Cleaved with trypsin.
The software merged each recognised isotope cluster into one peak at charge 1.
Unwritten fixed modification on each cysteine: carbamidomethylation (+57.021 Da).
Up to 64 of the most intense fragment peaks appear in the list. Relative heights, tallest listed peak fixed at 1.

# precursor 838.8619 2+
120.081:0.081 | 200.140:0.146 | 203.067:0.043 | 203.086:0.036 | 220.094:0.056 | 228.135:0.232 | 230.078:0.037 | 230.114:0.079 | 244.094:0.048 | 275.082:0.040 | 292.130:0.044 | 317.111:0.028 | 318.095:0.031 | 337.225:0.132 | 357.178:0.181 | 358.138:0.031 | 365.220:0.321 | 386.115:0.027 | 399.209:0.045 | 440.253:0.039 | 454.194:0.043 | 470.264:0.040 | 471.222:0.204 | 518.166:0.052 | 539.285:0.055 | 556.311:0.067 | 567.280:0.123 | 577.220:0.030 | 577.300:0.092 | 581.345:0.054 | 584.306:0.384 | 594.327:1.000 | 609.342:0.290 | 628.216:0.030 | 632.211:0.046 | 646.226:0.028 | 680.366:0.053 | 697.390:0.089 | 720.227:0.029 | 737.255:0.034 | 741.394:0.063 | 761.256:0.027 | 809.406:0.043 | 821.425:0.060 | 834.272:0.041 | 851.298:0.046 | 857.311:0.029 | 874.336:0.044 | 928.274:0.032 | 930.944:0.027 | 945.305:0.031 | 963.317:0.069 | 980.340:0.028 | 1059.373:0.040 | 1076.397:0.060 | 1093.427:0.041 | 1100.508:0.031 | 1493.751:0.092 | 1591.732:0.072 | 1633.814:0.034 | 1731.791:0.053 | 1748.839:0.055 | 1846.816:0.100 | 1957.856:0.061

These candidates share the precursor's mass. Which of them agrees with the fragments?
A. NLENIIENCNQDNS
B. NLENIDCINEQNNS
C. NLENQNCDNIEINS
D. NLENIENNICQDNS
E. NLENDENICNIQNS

Selected: A, NLENIIENCNQDNS. Matched b and y ions by option: 12 for A, 6 for B, 4 for C, 6 for D and 4 for E.

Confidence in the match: confident
Assignments: 200.140 (a2+); 203.067 (y2-NH3+); 220.094 (y2+); 228.135 (b2+); 317.111 (y3-H2O+); 318.095 (y3-NH3+); 357.178 (b3+); 358.138 (internal NQD); 454.194 (b4-NH3+); 470.264 (internal LENI); 471.222 (b4+); 518.166 (internal ENCN); 556.311 (a5+); 567.280 (b5-NH3+); 577.220 (y5+); 584.306 (b5+); 680.366 (b6-NH3+); 697.390 (b6+); 720.227 (y6-NH3+); 737.255 (y6+); 809.406 (b7-NH3+); 834.272 (y7-NH3+); 851.298 (y7+); 963.317 (y8-NH3+); 980.340 (y8+); 1076.397 (y9-NH3+); 1093.427 (y9+); 1100.508 (b9+)